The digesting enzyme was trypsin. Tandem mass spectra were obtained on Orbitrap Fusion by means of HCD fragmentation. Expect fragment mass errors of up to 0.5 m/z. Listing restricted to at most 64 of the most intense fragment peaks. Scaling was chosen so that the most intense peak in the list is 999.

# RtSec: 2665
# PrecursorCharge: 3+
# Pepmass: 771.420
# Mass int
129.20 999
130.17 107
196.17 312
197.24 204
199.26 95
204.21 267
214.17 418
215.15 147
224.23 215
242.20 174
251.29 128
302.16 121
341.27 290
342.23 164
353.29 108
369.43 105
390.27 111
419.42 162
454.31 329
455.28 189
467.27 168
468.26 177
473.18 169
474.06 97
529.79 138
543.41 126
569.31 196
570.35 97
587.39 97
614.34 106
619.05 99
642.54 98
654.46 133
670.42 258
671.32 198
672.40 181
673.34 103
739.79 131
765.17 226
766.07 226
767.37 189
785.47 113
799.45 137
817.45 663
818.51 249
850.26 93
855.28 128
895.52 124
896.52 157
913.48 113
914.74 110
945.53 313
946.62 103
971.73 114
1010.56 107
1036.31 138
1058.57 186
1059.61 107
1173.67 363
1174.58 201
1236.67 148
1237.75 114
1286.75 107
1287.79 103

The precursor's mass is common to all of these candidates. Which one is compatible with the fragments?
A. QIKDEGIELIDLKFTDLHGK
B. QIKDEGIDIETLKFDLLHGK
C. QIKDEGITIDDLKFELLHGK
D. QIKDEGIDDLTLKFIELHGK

Candidate A. Matching the b and y ions to the spectrum gives 23 for A, 11 for B, 11 for C and 11 for D.

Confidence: secure
Ion assignments: y1-H2O (129.20); y2 (204.21); a2 (214.17); b2 (242.20); y3 (341.27); b3-NH3 (353.29); y4 (454.31); b4-H2O or y12^3 (467.27); b4-NH3 (468.26); y9^2 (529.79); y5 (569.31); y10^2 (587.39); b5 (614.34); b11-H2O^2 (619.05); y6 (670.42); y13^2 (765.17); y7-H2O (799.45); y7 (817.45); y7+i (818.51); y15^2 (850.26); b8-H2O (895.52); b8-NH3 (896.52); b8 (913.48); y16^2 (914.74); y8 (945.53); y8+i (946.62); y18^2 (1036.31); y9 (1058.57); y9+i (1059.61); y10 (1173.67); y10+i (1174.58); b11-H2O (1236.67); b11-H2O+i (1237.75); y11 (1286.75); y11+i (1287.79)